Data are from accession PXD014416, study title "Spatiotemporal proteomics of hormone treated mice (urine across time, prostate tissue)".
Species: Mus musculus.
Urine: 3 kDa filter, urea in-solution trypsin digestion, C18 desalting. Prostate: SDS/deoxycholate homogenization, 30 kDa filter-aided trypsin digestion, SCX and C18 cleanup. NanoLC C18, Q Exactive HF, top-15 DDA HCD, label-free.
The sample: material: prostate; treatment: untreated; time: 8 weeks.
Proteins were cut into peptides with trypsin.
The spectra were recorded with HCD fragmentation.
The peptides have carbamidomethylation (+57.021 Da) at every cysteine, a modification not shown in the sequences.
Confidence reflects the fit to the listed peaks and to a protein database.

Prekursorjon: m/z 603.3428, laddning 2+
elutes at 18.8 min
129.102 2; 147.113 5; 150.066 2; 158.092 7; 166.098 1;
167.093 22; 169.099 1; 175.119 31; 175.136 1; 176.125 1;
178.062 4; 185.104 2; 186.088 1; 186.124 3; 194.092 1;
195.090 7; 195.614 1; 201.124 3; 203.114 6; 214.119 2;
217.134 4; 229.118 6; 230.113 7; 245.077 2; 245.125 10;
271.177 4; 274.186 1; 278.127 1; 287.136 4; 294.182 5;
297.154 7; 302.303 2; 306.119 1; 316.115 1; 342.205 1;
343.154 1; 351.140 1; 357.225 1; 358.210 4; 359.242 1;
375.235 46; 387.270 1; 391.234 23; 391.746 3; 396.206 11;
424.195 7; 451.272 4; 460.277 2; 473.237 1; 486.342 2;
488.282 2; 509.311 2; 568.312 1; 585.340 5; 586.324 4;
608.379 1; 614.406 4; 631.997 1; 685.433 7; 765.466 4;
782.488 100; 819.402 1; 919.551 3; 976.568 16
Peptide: TQGHPAQVIVR
Chance of being right: 99%
Modifications: none; Formula: C52H88N18O15; Calculated monoisotopic mass: 1204.6677 Da; Precursor error: +2.8 ppm; Bond coverage: 9 of 10; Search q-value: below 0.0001; Protein: Scavenger receptor cysteine-rich domain-containing protein DMBT1 (Cdcp3, A0A1L1SUH6); Protein's organism: Mus musculus
Ions assigned: 175.12 (y1), 274.19 (y2), 387.27 (y3), 486.34 (y4), 614.41 (y5), 685.43 (y6), 782.49 (y7), 391.75 (y7²⁺), 919.55 (y8), 460.28 (y8²⁺), 976.57 (y9), 230.11 (b2), 287.14 (b3), 424.20 (b4), 819.40 (b8), 158.09 (y1-NH3), 765.47 (y7-NH3), 169.10 (int PA), 186.09 (int QG), 297.15 (int PAQ), 509.31 (int PAQVI), 608.38 (int PAQVIV), 176.13 (y1 M+1)